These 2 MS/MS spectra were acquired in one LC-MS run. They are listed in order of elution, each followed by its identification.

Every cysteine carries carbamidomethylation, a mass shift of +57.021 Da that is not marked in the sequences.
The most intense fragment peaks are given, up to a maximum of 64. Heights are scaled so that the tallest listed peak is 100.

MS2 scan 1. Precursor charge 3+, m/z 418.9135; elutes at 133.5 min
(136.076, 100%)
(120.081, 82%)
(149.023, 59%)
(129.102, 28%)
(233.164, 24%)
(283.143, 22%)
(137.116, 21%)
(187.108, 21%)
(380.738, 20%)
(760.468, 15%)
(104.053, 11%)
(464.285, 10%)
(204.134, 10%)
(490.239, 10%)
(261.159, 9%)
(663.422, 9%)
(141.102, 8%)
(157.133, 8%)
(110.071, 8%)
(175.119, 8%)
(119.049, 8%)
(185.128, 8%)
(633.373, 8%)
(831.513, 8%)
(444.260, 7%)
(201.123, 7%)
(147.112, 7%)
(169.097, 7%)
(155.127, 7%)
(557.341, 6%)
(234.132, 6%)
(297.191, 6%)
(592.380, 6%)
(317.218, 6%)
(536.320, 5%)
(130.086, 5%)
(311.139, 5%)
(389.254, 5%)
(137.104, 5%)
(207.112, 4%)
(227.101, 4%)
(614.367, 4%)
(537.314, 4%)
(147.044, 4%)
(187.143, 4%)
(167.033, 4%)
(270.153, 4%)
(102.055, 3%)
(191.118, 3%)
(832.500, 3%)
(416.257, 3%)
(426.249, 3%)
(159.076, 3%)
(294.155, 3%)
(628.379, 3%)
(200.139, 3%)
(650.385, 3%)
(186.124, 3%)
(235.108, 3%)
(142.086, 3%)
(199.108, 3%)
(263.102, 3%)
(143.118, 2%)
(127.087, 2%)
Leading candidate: YFIAPAKFLGK (near certain, 99%)
Error: +1.1 ppm | Source protein: Laminin subunit gamma-1 (LAMC1, P11047) | Position in protein: 558-568 | Protein's organism: Homo sapiens | Observed mass: 1253.719 Da
Peaks accounted for:
120.081  imm. F
129.102  y1-H2O
130.086  y1-NH3
136.076  imm. Y
141.102  internal AP-CO
147.112  y1
157.133  internal IA-CO
169.097  internal AP
185.128  internal IA
186.124  y2-H2O
187.108  y2-NH3
200.139  internal AK
204.134  y2
233.164  internal FI-CO
261.159  internal FI
283.143  a2
297.191  internal PAK
311.139  b2
317.218  y3
380.738  y7^2+
389.254  internal KFL
416.257  y8^2+
444.260  internal PAKF
464.285  y4
557.341  internal PAKFL
592.380  y5
614.367  internal PAKFLG
663.422  y6
760.468  y7
831.513  y8

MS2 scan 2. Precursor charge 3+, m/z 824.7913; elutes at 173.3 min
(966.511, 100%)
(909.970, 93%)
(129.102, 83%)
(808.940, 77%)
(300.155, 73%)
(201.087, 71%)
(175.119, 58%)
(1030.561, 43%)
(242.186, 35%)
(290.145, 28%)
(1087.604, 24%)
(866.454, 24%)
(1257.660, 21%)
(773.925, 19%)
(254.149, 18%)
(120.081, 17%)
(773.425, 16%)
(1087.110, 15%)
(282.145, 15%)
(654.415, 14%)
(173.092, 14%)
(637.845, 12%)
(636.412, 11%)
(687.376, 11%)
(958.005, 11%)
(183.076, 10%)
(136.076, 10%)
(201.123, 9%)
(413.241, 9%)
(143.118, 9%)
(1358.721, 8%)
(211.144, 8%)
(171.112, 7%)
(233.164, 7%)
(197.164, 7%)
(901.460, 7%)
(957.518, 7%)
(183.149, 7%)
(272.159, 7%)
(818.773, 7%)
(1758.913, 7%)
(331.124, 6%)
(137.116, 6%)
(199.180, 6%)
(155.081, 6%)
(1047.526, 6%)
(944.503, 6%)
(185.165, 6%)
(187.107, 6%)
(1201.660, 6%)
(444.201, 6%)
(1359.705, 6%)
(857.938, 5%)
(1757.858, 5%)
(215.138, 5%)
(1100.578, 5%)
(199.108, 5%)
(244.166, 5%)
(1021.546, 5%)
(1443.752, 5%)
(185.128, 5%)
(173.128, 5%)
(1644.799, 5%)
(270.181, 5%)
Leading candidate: EAVLKLSDAGITPLFLTRQEDR (near certain, 99%)
Error: +5.5 ppm | Source protein: Collagen alpha-3(VI) chain (COL6A3, P12111) | Position in protein: 2528-2549 | Protein's organism: Homo sapiens | Observed mass: 2471.352 Da
Peaks accounted for:
120.081  imm. F
143.118  internal AV-CO
171.112  internal AV
173.092  a2
173.128  internal LS-CO
175.119  y1
183.076  b2-H2O
183.149  internal PL-CO
199.108  internal TP
201.087  b2
201.123  internal LS
211.144  internal PL
215.138  internal IT
242.186  internal LK
272.159  a3
282.145  b3-H2O
290.145  y2
300.155  b3
331.124  internal SDAG
413.241  b4
636.412  b6-H2O
637.845  y10^2+
654.415  b6
773.425  y13^2+
773.925  y13^2+ isotope
808.940  y14^2+
857.938  y15-NH3^2+
866.454  y15^2+
901.460  y16-NH3^2+
909.970  y16^2+
958.005  y17-NH3^2+
966.511  y17^2+
1021.546  y18-H2O^2+
1030.561  y18^2+
1047.526  y8-NH3
1087.110  y19^2+
1087.604  y19^2+ isotope
1257.660  y10-NH3

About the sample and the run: The specimen is from Homo sapiens. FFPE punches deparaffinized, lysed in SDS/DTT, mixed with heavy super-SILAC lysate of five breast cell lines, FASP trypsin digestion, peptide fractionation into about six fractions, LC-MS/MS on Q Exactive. The sample: material: breast tumour tissue (FFPE) spiked with super-SILAC mix. The digestion used trypsin. Fragmentation | HCD.